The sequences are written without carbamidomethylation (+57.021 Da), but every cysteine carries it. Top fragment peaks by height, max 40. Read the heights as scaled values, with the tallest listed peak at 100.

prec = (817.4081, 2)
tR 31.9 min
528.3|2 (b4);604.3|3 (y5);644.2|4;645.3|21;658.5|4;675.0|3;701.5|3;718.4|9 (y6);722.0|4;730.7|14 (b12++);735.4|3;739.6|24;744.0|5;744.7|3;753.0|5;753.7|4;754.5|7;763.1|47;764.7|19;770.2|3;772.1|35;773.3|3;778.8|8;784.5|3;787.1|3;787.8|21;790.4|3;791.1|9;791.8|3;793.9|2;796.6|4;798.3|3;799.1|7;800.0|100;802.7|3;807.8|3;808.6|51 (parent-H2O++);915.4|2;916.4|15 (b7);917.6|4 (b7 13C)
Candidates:
* ERLELCDNRVSSR 0.99
PTMs: only the fixed ones
Error: +0.9 ppm
Explained intensity: 21%
Bonds covered: 4 of 12
From protein: Cytochrome b-c1 complex subunit 6, mitochondrial (Uqcrh, P99028)
Organism: Mus musculus
Observed mass: 1632.802 Da
Residues whose order the peaks leave open: E1-E4, L5-D7, R9-S12

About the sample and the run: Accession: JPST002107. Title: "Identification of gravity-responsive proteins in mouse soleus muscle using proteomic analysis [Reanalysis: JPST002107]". In terms of species, the sample is from Mus musculus. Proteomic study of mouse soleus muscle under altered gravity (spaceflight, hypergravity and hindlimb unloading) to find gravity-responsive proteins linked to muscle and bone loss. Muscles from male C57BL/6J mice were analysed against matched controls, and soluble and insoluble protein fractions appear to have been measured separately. The protease used was trypsin. Precursors were fragmented using CID; instrument: LTQ Orbitrap Elite. Fragment tolerance: 0.5 m/z.